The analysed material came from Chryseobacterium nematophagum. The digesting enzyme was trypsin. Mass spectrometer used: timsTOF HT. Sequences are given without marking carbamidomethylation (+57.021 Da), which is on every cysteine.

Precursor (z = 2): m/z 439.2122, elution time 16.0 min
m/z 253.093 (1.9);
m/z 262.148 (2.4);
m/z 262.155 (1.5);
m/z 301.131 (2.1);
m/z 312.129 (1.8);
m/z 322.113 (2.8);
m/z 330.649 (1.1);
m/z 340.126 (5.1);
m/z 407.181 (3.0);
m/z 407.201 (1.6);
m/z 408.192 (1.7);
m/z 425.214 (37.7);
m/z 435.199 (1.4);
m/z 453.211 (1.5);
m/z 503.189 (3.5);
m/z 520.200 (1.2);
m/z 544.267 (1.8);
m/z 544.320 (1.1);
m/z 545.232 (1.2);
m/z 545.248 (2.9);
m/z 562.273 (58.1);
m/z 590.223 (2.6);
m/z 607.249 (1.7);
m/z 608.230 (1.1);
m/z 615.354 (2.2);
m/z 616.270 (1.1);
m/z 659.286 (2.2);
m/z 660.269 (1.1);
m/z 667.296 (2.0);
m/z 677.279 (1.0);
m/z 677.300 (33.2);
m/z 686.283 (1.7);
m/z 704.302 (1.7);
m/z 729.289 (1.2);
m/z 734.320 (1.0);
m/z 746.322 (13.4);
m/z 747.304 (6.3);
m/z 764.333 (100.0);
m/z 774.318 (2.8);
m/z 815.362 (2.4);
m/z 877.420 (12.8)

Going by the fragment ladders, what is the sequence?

The precursor appears at m/z 439.2122 with charge 2+; its neutral mass is 876.410 Da.

Starting from water plus a proton (19.018), the y series reads from the C-terminus:
y2 262.148: +243.130 = tentatively D + K, or R + S, order unknown
y3 425.214: +163.066 = Y
y4 562.273: +137.059 = H
y5 677.300: +115.027 = D
y6 764.333: +87.033 = S
From the final y ion to the full peptide (MH+): 113.08 = L/I

Series: b; read from: N-terminus; start: a proton (1.007):
b ion 453.211: +452.204 = an unread stretch
b ion 616.270: +163.059 = Y
The last b ion falls 243.14 short of MH+ minus water, which corresponds to tentatively D + K, or R + S, order unknown

Together the steps give LSDHY<243.130>, with each open stretch written as its mass. Read L as L or I.

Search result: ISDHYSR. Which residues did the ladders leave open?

243.130 Da is SR, whose residues add up to 243.133.
Peptide mass: 876.409 Da (calculated).

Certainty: almost certain
Peak assignments:
764.333  y6
562.273  y4
425.214  y3
677.300  y5
746.322  y6-H2O
877.420  precursor
747.304  y6-NH3
340.126  SDH internal
503.189  SDHY internal
545.248  y4-NH3
322.113  SDH-H2O internal
262.148  y2
659.286  y5-H2O
301.131  HY internal
253.093  DH internal
544.267  y4-H2O
408.192  y3-NH3
407.201  y3-H2O
453.211  b4
435.199  b4-H2O
660.269  y5-NH3
616.270  b5